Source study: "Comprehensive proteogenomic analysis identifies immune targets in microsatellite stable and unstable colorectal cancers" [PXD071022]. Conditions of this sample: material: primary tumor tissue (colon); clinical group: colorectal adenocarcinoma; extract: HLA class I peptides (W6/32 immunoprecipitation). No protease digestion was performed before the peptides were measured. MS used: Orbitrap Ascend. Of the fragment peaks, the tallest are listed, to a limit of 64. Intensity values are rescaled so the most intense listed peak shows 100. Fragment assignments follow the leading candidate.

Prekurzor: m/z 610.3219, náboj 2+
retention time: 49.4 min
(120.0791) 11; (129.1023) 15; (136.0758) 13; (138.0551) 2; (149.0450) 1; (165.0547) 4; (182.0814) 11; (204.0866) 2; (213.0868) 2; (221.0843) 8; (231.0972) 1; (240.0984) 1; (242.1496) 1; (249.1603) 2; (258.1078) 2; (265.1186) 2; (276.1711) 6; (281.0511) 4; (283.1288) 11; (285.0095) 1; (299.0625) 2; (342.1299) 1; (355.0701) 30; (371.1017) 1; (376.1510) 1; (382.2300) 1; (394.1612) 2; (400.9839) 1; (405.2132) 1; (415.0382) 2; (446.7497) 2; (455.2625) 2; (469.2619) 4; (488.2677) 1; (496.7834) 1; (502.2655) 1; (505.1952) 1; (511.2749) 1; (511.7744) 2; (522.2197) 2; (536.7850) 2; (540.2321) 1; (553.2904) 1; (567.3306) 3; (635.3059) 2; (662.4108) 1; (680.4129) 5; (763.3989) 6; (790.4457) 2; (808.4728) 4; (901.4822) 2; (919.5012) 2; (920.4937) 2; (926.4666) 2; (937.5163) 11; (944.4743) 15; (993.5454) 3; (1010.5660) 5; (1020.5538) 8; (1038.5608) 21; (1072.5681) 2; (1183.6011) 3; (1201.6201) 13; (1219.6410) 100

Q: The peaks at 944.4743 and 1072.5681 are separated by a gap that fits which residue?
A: They sit 128.0938 apart, and that matches lysine (K) (residue mass 128.0950).

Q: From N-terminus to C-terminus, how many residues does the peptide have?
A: It has 9 residues.

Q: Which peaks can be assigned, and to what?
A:
mz,ion
120.0791,immonium F
136.0758,immonium Y
182.0814,y1
265.1186,y2-H2O
276.1711,b2
283.1288,y2
394.1612,y3-H2O
405.2132,internal-YLQ
469.2619,b7 2+
511.2749,b8-NH3 2+
522.2197,y4-H2O
536.7850,y8 2+
540.2321,y4
567.3306,b4
635.3059,y5-H2O
680.4129,b5
808.4728,b6
919.5012,b7-H2O
920.4937,b7-NH3
926.4666,y7-H2O
937.5163,b7
944.4743,y7
1010.5660,a8
1020.5538,b8-H2O
1038.5608,b8
1072.5681,y8
1219.6410,precursor

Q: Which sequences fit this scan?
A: FKKYLQETY, 0.99

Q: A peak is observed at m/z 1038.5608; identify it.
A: That's b8 at m/z 1038.5608, in other words the first 8 residues (FKKYLQET), charge 1+.

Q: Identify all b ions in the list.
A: b2, b4, b5, b6, b7 and b8.